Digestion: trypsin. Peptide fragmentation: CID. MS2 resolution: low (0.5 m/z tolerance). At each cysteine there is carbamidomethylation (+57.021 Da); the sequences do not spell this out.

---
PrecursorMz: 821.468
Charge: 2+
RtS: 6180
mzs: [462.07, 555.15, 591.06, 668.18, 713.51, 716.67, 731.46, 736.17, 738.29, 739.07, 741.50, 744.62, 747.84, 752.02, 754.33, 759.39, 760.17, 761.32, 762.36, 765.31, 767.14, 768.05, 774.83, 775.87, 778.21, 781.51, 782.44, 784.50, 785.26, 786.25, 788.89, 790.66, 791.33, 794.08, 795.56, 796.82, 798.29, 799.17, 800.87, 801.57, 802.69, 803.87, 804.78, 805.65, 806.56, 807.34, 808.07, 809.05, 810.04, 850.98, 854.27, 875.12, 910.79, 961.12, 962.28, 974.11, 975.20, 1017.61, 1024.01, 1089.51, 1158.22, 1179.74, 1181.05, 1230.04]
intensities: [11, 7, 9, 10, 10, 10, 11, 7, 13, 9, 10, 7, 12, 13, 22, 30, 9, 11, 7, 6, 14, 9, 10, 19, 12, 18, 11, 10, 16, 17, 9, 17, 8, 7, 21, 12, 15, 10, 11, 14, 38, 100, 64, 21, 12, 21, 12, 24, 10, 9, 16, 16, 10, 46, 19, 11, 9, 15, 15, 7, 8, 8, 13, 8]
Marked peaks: 462.07 y4+, 591.06 y5+ +E, 875.12 y8+ +ANV, 974.11 y9+ +V, 1158.22 y11+ +AL, 555.15 b6+, 668.18 b7+ +L, 767.14 b8+ +V, 768.05 b8+ isotope
Possible sequences: {"EAVIAALVANVEAMIK": 0.98}
Modified residues: none | Calculated mass: 1640.9171 Da | Backbone bonds with an ion: 6 of 15 | Measured neutral mass: 1640.921 Da | Residues whose order the peaks leave open: E1-A5, A9-V11, A13-K16